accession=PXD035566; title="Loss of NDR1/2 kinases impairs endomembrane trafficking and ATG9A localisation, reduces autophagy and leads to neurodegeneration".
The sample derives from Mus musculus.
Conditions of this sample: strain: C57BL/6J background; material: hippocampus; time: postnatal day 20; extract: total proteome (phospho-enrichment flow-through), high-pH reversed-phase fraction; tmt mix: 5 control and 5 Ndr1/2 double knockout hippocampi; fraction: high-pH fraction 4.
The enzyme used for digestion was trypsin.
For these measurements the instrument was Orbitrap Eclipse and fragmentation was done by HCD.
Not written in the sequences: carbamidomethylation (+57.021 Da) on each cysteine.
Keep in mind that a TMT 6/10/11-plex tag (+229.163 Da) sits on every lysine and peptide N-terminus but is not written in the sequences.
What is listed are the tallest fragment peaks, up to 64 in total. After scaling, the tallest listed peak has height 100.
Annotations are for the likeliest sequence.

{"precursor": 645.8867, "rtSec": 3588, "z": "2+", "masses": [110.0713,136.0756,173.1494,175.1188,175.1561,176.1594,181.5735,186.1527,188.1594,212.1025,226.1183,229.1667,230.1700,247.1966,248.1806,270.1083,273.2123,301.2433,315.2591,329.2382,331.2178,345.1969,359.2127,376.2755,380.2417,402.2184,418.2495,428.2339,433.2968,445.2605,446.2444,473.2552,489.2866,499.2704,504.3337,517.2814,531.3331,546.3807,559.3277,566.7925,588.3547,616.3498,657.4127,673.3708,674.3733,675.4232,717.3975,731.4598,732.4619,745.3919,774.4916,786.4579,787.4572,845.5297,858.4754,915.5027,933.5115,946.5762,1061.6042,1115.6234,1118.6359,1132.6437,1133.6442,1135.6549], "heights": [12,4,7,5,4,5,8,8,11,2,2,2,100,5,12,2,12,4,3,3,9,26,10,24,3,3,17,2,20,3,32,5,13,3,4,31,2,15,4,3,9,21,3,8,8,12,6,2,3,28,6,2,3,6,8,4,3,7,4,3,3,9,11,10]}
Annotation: y1 = 376.2755, y2 = 433.2968, y3 = 546.3807, y4 = 675.4232, y5 = 774.4916, y6 = 845.5297, y7 = 946.5762, b1 = 345.1969, b2 = 446.2444, b3 = 517.2814, b4 = 616.3498, b5 = 745.3919, b6 = 858.4754, b7 = 915.5027, y4-H2O = 657.4127, b2-H2O = 428.2339, b3-H2O = 499.2704, a2 = 418.2495, a3 = 489.2866, a4 = 588.3547, a5 = 717.3975, intact tag = 230.1700
Putative peptide: DTAVELGK (near certain)
Formula: C51[13C]8H101N11[15N]2O18
Theoretical neutral mass: 1289.7597 Da
Precursor error: -0.6 ppm
Backbone bonds with an ion: 7 of 7
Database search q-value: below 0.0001
Source protein: Microtubule-associated protein 1A (Map1a, Q9QYR6)
Residues: 1404-1411
Observed mass: 1289.759 Da
Residues whose order the peaks leave open: none